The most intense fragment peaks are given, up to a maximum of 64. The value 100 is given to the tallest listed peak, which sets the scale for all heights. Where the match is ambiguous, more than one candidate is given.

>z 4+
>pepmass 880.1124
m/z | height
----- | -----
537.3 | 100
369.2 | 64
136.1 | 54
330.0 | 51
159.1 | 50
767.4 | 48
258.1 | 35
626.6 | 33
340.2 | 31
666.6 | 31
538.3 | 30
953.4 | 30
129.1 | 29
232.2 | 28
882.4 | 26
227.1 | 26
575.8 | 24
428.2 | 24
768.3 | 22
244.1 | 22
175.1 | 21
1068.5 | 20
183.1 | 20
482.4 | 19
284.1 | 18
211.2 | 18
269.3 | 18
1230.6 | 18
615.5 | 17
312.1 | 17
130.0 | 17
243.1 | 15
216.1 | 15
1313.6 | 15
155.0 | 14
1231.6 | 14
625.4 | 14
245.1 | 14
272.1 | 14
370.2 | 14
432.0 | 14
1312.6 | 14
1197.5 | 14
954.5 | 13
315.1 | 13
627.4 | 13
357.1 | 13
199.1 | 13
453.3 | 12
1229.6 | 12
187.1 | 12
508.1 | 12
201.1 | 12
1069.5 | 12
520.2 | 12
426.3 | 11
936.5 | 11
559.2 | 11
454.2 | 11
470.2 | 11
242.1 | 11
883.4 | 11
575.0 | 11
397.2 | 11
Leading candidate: not identified
Neutral mass: 3516.420 Da

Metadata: Species sampled: Mus musculus. Data acquired on Orbitrap Fusion Lumos. The fragment scans are low resolution (about ±0.5 m/z).